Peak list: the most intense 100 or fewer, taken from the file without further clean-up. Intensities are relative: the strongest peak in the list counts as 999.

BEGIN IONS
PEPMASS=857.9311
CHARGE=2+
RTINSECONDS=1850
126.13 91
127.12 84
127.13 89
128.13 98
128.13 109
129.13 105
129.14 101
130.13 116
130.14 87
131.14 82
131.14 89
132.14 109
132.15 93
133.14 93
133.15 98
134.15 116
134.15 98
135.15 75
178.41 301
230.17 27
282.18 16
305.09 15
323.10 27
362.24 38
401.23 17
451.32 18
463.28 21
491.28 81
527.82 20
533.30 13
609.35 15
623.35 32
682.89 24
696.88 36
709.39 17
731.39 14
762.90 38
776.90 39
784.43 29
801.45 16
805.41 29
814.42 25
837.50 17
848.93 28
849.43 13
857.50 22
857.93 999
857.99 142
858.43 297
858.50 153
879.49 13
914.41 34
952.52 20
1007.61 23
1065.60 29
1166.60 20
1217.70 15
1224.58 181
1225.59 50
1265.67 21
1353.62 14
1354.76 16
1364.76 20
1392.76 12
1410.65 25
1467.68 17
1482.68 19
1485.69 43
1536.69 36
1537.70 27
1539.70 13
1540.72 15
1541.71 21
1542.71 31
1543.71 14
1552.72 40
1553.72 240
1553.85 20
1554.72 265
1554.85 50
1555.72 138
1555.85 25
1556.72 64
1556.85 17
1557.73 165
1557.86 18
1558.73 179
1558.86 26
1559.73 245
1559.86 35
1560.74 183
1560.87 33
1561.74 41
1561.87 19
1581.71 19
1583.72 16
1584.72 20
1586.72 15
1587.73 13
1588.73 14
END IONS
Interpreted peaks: 323.10 y3 | 914.41 y8 | 1224.58 y11 | 1353.62 y12 | 362.24 b1 | 491.28 b2 | 801.45 b5 | 623.35 b9 2+ | 1392.76 b10 | 696.88 b10 2+ | 776.90 b11 2+ | 805.41 b12 2+ | 305.09 y3-H2O | 784.43 b5-NH3 | 952.52 b7-NH3 | 1065.60 b8-NH3 | 533.30 b8-NH3 2+ | 463.28 a2 | 1364.76 a10 | 848.93 precursor-H2O 2+ | 857.93 precursor 2+ | 282.18 int(PAL) | 126.13 tag reporter | 127.12 tag reporter | 127.13 tag reporter | 128.13 tag reporter | 128.13 tag reporter | 129.13 tag reporter | 129.14 tag reporter | 130.13 tag reporter | 130.14 tag reporter | 131.14 tag reporter | 131.14 tag reporter | 132.14 tag reporter | 132.15 tag reporter | 133.14 tag reporter | 133.15 tag reporter | 134.15 tag reporter | 134.15 tag reporter | 135.15 tag reporter | 849.43 precursor-H2O 2+ 13C | 858.43 precursor 2+ 13C | 1225.59 y11 13C
Sequences that fit:
- [TMTpro]-GEPGRPALYFC[Carbamidomethyl]GS | 0.99
Mods: a TMTpro tag on the N-terminus and carbamidomethylation on C11
Elemental formula: C70[13C]7H116N18[15N]2O22S
Mass error: +0.4 ppm
Matched intensity: 55%
Backbone bonds with an ion: 7 of 12
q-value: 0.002
Protein: 5-hydroxymethyl-dUMP N-hydrolase (DNPH1, O43598)
Neutral mass: 1713.848 Da
Termini: one end was not made by the enzyme

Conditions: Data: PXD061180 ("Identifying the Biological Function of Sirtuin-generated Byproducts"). The material is from Homo sapiens. Conditions of this sample: strain: HCT116; material: cell lysate; extract: soluble fraction after 48-58 °C heat gradient; multiplexed treatments: water control, O-acetyl-ADP-ribose, ADP-ribose, nicotinamide, NAD, AMP (1 mM each). enzyme=trypsin. Fragment spectra were generated by HCD and measured on Orbitrap Fusion Lumos.